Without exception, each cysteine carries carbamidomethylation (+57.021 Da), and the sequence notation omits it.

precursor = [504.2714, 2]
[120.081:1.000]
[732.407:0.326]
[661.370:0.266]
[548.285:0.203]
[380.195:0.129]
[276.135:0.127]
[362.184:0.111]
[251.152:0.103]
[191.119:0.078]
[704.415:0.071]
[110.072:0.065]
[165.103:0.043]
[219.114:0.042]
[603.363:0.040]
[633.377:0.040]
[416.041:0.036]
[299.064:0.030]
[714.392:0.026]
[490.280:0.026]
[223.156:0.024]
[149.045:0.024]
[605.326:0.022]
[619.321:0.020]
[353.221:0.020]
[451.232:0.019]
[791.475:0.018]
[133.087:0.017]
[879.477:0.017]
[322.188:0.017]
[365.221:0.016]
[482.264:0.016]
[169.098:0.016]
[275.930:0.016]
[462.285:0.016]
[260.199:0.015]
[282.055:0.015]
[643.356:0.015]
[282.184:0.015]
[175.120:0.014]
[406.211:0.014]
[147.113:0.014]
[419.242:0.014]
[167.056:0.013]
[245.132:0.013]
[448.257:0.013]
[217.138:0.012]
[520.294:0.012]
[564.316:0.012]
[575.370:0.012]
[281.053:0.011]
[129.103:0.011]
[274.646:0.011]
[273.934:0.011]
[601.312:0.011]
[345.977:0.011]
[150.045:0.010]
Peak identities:
  120.081 Imm-F
  129.103 y1-H2O
  147.113 y1
  276.135 b2
  490.280 y4
  601.312 y5-H2O
  619.321 b5
  714.392 b6-H2O
  732.407 b6
  879.477 y7
ID: QFLETIEK 90%
PTMs: none; Chemical formula: C46H74N10O15; Matched intensity: 48%; From protein: Phosducin (PDC, P20941); Residues: 122-129; Protein's organism: Homo sapiens; Precursor neutral mass: 1006.528 Da; Order not shown by the fragments: L3-E4

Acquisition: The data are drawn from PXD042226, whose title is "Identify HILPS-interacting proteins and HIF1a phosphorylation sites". Source organism: Homo sapiens. The study investigates how the hypoxia-induced long non-coding RNA HILPS promotes cell survival under hypoxia. Proteins bound to biotinylated sense HILPS RNA were compared with an antisense RNA control by pull-down and mass spectrometry. In a separate experiment, in vitro kinase reactions of recombinant GST-HIF1a with active PLK1 (T210D) or kinase-dead PLK1 (K82R) were analysed to map HIF1a phosphorylation sites. Sample conditions: material: RNA pull-down eluate; treatment: bait: biotinylated sense HILPS RNA. Enzymatic digestion was performed using trypsin. Which instrument and fragmentation? Q Exactive and HCD.